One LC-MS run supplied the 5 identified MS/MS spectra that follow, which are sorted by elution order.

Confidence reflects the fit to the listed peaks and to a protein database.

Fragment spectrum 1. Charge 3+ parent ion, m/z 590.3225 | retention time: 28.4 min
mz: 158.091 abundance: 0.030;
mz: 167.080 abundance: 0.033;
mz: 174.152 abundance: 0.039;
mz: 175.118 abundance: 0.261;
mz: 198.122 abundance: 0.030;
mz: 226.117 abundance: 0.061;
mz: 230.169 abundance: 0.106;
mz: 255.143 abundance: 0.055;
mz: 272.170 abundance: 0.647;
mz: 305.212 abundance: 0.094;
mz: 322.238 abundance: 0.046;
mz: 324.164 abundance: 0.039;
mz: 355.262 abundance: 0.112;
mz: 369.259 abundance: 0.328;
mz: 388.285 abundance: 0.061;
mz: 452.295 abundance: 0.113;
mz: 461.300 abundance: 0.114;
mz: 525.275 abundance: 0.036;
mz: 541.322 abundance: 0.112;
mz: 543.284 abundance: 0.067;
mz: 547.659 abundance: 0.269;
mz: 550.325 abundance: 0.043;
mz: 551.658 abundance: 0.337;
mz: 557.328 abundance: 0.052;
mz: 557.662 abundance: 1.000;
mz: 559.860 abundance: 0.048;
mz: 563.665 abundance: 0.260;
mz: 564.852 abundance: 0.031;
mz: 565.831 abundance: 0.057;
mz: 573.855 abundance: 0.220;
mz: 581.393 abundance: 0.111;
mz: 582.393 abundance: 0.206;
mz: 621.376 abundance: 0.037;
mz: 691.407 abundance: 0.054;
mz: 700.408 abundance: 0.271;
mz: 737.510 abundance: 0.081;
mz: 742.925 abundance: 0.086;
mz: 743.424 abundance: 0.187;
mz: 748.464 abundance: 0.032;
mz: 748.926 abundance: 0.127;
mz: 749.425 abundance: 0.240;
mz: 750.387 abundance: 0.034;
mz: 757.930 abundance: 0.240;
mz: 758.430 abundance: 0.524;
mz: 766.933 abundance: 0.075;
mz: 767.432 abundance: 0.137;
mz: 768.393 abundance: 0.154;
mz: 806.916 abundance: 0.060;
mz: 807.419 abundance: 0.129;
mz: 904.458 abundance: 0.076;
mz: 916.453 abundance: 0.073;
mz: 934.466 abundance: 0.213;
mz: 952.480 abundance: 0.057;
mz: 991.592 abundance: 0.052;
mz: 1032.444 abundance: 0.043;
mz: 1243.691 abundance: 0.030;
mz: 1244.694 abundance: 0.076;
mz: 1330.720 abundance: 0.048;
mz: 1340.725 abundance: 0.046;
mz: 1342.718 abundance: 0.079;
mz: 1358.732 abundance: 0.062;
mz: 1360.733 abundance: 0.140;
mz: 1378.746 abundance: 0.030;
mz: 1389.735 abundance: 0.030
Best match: [TMTpro]-K[TMTpro]PS[Phospho]PQPSSPR (95%)
Measured neutral mass: 1767.946 Da
Fragment matches: 557.662 [prec-H3PO4+++], 272.170 [y2], 369.259 [b1++], 700.408 [b8-H3PO4++], 175.118 [y1], 934.466 [y9-H3PO4], 768.393 [y7], 452.295 [b3-H3PO4++], 305.212 [intact tag], 737.510 [b1], 543.284 [y5], 226.117 [internal PQ], 255.143 [y2-NH3], 1032.444 [y9], 525.275 [y5-H2O], 750.387 [y7-H2O], 564.852 [b5-H3PO4++], 158.091 [y1-NH3], 198.122 [internal PQ-CO]

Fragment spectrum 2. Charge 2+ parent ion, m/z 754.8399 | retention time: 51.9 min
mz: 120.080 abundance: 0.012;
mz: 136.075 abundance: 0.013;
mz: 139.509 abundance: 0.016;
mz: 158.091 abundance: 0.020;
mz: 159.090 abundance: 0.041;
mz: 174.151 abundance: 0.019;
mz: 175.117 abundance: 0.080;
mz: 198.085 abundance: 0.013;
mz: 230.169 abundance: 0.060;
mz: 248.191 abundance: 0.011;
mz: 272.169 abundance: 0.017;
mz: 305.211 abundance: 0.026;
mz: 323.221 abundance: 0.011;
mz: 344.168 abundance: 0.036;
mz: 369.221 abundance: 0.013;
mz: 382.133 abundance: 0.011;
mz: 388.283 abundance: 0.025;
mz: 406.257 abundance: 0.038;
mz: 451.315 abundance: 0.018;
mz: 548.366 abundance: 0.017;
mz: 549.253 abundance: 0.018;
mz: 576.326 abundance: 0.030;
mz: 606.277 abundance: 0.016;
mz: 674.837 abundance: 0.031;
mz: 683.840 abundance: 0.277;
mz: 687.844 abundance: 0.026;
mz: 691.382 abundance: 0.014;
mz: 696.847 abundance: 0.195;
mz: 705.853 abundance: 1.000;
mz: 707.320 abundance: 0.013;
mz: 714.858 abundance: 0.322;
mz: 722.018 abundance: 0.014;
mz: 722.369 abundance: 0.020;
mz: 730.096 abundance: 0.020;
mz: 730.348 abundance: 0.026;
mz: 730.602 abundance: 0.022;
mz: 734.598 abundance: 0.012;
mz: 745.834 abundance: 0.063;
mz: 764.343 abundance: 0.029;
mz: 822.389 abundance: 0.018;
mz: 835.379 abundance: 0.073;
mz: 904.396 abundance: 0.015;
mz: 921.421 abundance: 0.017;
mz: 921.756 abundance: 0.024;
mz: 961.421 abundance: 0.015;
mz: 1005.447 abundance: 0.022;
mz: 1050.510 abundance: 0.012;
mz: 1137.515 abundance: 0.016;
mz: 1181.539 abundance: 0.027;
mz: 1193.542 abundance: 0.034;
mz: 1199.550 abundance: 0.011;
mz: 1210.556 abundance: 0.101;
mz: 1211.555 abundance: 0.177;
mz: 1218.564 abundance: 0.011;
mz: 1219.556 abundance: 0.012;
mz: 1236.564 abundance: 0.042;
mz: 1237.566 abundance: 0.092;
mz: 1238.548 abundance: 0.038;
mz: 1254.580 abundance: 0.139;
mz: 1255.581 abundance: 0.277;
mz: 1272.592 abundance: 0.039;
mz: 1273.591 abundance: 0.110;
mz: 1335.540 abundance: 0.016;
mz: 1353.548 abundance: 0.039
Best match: [TMTpro]-TTS[Phospho]AGTGGMWR (85%); or [TMTpro]-TT[Phospho]SAGTGGMWR (10%)
Measured neutral mass: 1507.665 Da
Fragment matches (top candidate): 705.853 [prec-H3PO4++], 175.117 [y1], 835.379 [y8], 745.834 [prec-H2O++], 159.090 [W immonium], 406.257 [b1], 344.168 [y2-NH3], 576.326 [b3-H3PO4], 764.343 [y7], 305.211 [intact tag], 1005.447 [y10-H3PO4], 158.091 [y1-NH3], 549.253 [y4], 606.277 [y5], 904.396 [y9-H3PO4], 707.320 [y6], 1050.510 [b9-H3PO4]

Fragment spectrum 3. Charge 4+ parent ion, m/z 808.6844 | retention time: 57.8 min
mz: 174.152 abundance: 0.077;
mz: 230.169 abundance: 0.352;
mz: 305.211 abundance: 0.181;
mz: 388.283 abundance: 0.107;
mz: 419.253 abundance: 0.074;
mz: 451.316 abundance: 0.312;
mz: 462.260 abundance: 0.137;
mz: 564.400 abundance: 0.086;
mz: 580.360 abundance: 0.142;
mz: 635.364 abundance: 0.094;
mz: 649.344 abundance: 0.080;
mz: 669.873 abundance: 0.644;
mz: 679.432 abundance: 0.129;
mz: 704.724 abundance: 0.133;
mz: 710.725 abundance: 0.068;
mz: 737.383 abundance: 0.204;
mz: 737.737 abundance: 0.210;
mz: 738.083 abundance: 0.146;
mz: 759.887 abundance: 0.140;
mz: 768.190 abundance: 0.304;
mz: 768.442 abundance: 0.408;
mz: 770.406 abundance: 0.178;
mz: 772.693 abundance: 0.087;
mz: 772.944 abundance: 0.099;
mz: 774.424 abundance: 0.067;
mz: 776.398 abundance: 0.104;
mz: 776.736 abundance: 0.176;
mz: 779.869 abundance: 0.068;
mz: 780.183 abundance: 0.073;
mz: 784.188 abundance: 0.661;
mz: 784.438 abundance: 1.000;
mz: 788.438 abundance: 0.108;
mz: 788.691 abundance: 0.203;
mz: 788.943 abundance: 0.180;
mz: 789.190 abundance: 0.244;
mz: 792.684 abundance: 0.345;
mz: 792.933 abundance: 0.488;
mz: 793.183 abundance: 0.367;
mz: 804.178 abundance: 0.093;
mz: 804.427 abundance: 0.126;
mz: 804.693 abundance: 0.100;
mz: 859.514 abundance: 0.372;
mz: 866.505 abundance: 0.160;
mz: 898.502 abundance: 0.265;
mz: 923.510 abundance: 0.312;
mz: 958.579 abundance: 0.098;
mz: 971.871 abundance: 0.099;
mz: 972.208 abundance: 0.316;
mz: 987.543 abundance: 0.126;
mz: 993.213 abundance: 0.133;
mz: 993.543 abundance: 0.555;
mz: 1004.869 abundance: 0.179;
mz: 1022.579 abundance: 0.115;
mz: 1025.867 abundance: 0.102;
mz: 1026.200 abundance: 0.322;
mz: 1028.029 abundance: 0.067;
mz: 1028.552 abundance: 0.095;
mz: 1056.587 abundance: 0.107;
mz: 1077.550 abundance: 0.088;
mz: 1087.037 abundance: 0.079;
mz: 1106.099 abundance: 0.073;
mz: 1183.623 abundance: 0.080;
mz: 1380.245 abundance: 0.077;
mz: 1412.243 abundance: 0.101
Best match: [TMTpro]-NTETSK[TMTpro]S[Phospho]PEK[TMTpro]DVPM[Oxidation]VEK[TMTpro] (95%)
Measured neutral mass: 3230.708 Da
Fragment matches: 784.438 [prec-H3PO4++++ isotope], 784.188 [prec-H3PO4++++], 669.873 [b7-H3PO4++], 792.933 [prec-CH4SO++++ isotope], 859.514 [y5-CH4SO], 793.183 [prec-CH4SO++++ 2nd isotope], 792.684 [prec-CH4SO++++], 451.316 [y1], 923.510 [y5], 898.502 [y10++], 737.383 [b11+++], 305.211 [intact tag], 770.406 [b12+++], 866.505 [y10-CH4SO++], 580.360 [y2], 462.260 [y5++], 679.432 [y3], 804.427 [prec-NH3++++], 1022.579 [y6], 1056.587 [b11-H3PO4++], 958.579 [y6-CH4SO], 635.364 [b6++], 804.178 [prec-H2O++++], 649.344 [b3], 419.253 [b1], 774.424 [internal PEK[TMTpro]D]

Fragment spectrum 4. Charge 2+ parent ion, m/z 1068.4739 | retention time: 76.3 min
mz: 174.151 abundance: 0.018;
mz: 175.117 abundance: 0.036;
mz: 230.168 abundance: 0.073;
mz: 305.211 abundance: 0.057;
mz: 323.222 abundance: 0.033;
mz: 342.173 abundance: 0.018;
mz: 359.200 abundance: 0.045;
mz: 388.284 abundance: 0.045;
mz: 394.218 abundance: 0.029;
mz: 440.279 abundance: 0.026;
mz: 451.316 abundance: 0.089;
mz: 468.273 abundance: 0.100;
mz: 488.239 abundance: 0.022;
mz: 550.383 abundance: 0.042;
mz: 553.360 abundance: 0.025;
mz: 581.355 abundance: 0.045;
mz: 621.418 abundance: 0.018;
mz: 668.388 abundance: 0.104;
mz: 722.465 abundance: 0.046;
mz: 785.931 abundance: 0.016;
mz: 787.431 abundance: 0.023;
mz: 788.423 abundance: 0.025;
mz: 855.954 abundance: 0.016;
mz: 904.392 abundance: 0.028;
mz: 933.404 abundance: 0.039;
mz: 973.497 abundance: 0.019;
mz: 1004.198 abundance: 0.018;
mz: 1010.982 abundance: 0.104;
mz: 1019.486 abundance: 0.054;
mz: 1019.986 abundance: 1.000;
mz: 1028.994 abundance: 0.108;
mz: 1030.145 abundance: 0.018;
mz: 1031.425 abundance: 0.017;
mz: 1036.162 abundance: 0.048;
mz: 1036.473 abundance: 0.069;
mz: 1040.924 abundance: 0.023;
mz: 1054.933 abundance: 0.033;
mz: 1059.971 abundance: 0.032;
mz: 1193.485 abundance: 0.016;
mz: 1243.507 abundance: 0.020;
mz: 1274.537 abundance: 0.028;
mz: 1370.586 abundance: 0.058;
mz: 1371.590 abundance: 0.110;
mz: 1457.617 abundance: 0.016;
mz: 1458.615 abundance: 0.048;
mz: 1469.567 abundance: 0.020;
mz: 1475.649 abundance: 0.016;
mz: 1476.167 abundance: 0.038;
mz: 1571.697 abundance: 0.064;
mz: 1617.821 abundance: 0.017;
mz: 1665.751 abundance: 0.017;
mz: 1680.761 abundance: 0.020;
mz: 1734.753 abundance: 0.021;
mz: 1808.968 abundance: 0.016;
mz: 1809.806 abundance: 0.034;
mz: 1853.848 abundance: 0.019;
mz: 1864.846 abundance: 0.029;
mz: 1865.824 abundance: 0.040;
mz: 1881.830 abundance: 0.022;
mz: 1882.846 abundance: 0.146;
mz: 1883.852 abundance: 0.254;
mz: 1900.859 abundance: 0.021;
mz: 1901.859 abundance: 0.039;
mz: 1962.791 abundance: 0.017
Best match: [TMTpro]-YLSPGWGS[Phospho]ASEEEPSR (85%)
Measured neutral mass: 2134.933 Da
Fragment matches: 668.388 [b3], 468.273 [b1], 1370.586 [y13-H3PO4], 305.211 [intact tag], 1019.486 [prec-H3PO4++], 359.200 [y3], 581.355 [b2], 175.117 [y1], 904.392 [y8], 440.279 [a1], 553.360 [a2], 488.239 [y4], 342.173 [y3-NH3], 1457.617 [y14-H3PO4]

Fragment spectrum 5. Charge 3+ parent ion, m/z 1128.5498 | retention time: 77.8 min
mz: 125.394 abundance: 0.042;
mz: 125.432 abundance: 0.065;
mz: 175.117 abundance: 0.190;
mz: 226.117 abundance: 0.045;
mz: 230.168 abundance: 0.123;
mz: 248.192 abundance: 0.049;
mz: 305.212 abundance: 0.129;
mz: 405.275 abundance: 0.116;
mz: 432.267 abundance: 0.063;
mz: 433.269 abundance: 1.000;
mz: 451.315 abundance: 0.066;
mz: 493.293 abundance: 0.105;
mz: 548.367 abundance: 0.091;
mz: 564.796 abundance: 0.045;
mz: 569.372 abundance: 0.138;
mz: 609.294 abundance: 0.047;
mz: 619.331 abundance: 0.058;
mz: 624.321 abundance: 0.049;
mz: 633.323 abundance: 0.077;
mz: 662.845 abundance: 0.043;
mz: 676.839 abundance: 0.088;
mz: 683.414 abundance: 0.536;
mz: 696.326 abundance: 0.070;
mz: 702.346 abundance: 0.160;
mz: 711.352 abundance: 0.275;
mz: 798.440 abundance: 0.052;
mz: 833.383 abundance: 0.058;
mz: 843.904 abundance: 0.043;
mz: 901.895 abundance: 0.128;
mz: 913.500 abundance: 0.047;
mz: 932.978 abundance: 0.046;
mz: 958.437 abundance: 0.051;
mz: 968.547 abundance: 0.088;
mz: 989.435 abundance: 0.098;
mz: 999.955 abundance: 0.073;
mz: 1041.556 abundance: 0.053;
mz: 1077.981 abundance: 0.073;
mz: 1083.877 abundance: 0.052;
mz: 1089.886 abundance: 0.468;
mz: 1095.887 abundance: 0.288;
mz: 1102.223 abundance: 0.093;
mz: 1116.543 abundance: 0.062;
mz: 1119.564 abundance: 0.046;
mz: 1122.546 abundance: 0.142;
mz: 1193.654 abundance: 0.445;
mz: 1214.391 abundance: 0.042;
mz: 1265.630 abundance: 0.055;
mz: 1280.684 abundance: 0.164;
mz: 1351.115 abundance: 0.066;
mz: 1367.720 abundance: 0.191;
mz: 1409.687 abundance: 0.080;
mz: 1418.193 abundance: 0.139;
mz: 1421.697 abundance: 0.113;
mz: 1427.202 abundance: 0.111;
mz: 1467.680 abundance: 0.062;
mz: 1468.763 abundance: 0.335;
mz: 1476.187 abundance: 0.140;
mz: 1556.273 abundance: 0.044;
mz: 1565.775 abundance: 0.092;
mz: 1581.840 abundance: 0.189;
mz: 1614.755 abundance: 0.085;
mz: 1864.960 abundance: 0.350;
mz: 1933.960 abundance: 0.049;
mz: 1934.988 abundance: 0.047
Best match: [TMTpro]-QPPGTQQSHSS[Phospho]PGEITSSPQGLDNPALLR (98%)
Measured neutral mass: 3382.628 Da
Fragment matches: 433.269 [b1], 683.414 [y6], 1193.654 [y11], 1864.960 [y18], 1468.763 [y14], 1095.887 [prec-H3PO4+++], 711.352 [b11-H3PO4++], 1367.720 [y13], 175.117 [y1], 1581.840 [y15], 1280.684 [y12], 1122.546 [prec-H2O+++], 1476.187 [y28++], 569.372 [y5], 305.212 [intact tag], 901.895 [b14++], 405.275 [a1], 1421.697 [b11-H3PO4], 1427.202 [y28-H3PO4++], 968.547 [y9], 676.839 [b10++], 633.323 [b9++], 999.955 [b16-H2O++], 1351.115 [b23++], 1467.680 [y28-NH3++], 1041.556 [b7], 798.440 [y7], 958.437 [b15++], 624.321 [b9-H2O++], 609.294 [internal PPGTQQ], 913.500 [b6], 932.978 [y18++], 226.117 [internal PQ], 1556.273 [b28-H3PO4++]

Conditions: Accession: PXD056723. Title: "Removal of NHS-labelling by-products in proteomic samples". The study covers Homo sapiens and Bos taurus. The sample: strain: Expi293; material: cell line tryptic peptides; treatment: pooled quench conditions; extract: phosphopeptide enriched (Zr IMAC); pooled channels: Tris, hydroxylamine, methylamine quench. The proteins were cleaved with trypsin. Note that the data were acquired on Orbitrap Ascend with HCD fragmentation.